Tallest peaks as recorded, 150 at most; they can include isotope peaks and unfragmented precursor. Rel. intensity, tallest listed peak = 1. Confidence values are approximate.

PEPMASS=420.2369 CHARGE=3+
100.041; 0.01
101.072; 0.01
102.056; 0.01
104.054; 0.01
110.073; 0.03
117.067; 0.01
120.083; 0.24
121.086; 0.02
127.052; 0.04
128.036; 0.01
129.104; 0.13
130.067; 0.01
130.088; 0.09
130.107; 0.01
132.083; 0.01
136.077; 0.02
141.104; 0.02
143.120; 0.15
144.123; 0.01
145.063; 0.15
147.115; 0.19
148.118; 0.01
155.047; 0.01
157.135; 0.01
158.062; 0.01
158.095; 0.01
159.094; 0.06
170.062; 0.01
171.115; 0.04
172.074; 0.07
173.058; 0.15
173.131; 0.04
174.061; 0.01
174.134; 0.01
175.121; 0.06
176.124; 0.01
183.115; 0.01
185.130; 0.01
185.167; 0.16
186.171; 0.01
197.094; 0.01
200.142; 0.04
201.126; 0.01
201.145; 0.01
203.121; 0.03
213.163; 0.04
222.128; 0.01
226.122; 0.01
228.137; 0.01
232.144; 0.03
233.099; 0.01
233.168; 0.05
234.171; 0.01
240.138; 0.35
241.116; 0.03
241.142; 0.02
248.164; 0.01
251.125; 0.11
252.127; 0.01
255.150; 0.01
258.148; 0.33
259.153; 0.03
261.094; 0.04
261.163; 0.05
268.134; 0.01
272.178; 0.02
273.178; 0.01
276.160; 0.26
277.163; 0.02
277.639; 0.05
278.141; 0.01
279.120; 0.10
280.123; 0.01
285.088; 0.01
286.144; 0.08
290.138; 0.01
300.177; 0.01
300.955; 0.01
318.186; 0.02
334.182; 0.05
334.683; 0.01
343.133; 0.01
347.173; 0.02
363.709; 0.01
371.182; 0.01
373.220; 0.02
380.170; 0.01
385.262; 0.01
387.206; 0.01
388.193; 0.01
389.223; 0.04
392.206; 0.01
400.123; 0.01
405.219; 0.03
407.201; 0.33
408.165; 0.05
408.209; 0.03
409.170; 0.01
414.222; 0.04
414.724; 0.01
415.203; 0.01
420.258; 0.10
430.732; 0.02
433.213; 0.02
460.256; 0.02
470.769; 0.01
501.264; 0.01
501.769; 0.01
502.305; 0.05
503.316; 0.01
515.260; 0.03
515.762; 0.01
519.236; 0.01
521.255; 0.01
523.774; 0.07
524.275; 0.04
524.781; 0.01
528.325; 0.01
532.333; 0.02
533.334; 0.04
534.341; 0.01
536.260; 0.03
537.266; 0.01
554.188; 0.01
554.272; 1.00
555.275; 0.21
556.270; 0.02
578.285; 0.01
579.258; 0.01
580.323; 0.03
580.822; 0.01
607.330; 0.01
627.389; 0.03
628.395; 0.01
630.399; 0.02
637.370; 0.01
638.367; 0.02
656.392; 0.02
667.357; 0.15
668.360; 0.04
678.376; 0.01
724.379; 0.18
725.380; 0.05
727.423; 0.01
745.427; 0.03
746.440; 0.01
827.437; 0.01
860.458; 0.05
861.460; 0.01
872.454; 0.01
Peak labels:
m/z 175.121: y1
m/z 389.223: y3
m/z 502.305: y4
m/z 630.399: y5
m/z 745.427: y6
m/z 373.220: y6^2+
m/z 860.458: y7
m/z 430.732: y7^2+
m/z 523.774: y8^2+
m/z 213.163: b2
m/z 158.095: y1-17
m/z 727.423: y6-18
m/z 515.260: y8-17^2+
m/z 185.167: a2
m/z 159.094: imm W
m/z 176.124: y1 M+1
m/z 186.171: a2 M+1
m/z 515.762: y8-17^2+ M+1
m/z 524.275: y8^2+ M+1
m/z 524.781: y8^2+ M+2
m/z 861.460: y7 M+1
Top candidate: VLWDDKIVDR (confidence 0.90)
Chemical formula: C57H91N15O17; Precursor mass error: +13.6 ppm; Cleavages seen: 7 of 9; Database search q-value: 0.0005; Neutral mass: 1257.689 Da

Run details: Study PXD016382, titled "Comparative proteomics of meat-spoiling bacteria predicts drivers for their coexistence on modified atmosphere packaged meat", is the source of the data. The sample: material: bacterial cells; medium: meat simulation medium; time: exponential growth phase. The protein sample was treated with trypsin for digestion. Peptides were fragmented with HCD and the spectra were recorded on Q Exactive HF-X.